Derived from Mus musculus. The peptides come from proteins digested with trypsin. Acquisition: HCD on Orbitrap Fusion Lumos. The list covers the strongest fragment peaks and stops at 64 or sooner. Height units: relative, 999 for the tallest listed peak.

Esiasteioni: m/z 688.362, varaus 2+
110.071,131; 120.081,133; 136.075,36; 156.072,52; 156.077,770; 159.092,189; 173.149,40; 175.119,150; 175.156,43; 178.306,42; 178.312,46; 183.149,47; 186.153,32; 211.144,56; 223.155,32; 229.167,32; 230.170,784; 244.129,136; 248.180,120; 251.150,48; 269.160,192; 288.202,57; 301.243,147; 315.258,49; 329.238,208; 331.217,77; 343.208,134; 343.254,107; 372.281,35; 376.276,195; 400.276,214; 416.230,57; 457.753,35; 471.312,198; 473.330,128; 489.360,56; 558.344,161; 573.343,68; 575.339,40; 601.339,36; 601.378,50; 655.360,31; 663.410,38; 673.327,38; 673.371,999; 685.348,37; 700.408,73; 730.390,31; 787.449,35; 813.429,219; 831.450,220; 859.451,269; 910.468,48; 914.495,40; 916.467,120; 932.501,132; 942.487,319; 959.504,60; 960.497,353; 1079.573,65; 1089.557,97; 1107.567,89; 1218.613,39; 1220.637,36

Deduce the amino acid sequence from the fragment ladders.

Precursor m/z = 688.362, charge = 2+, neutral mass = 1374.709 Da.

y series, read from the C-terminus, starting from water plus a proton (19.018):
y1 156.077: +137.059 = H
y2 269.160: +113.083 = L/I
y3 416.230: +147.070 = F
Final y -> MH+: 959.49 = a stretch of undetermined residues

Beginning at a proton (1.007), read the b ions from the N-terminus:
b1 329.238: +328.231 = V with the terminal +229.16
b2 400.276: +71.038 = A
b3 471.312: +71.036 = A
b4 558.344: +87.032 = S
b5 673.371: +115.027 = D
b6 859.451: +186.080 = W
b7 960.497: +101.046 = T
b8 1107.567: +147.070 = F
MH+ minus water minus the last b ion: 250.14 = a gap (could be H + L/I, in either order)

(+229.16)-VAASDWTFLH matches; calculated mass 1374.713 Da. Telling L from I takes more than these masses.

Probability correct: 99%
Marked peaks:
- immonium H, 110.071
- immonium F, 120.081
- y1, 156.077
- immonium W, 159.092
- cleaved tag, 230.170
- y2-H2O, 251.150
- y2, 269.160
- a1, 301.243
- b1, 329.238
- a2, 372.281
- b2, 400.276
- y3, 416.230
- b3, 471.312
- b4, 558.344
- b5-H2O, 655.360
- b5, 673.371
- y5-H2O, 685.348
- a6, 831.450
- b6, 859.451
- a7, 932.501
- b7-H2O, 942.487
- b7, 960.497
- a8, 1079.573
- b8-H2O, 1089.557
- b8, 1107.567